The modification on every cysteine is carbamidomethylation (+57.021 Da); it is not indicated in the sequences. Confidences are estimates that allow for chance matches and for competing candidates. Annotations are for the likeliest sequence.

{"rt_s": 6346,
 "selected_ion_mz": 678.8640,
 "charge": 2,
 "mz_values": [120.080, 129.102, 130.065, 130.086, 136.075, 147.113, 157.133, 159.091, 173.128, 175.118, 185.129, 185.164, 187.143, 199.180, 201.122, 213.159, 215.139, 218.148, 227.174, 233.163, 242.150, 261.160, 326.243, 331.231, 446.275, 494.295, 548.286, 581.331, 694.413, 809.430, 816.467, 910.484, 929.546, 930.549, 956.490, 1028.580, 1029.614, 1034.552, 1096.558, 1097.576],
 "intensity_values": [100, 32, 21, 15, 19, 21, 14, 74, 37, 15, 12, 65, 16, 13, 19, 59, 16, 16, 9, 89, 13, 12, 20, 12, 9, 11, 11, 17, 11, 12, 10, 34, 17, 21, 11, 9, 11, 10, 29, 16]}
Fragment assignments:
147.113 → y_1
218.148 → y_2
331.231 → y_3
494.295 → y_4
581.331 → y_5
694.413 → y_6
910.484 → y_8
1096.558 → y_9
261.160 → b_2
129.102 → y_1-H2O
130.086 → y_1-NH3
201.122 → y_2-NH3
233.163 → a_2
157.133 → int(LA-CO)
185.129 → int(LA)
120.080 → imm(F)
136.075 → imm(Y)
159.091 → imm(W)
Peptide matches: {"FIWSEISYLAK": "99%"}
Precursor error: +0.7 ppm | Share of listed intensity explained: 56% | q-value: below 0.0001 | Neutral mass: 1355.713 Da | Order not fixed by the main ion series: F1-I2, S4-E5

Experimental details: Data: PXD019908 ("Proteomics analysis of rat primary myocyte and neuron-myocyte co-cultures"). Sample: Rattus norvegicus. Cleavage enzyme: trypsin. Instrument: Q Exactive.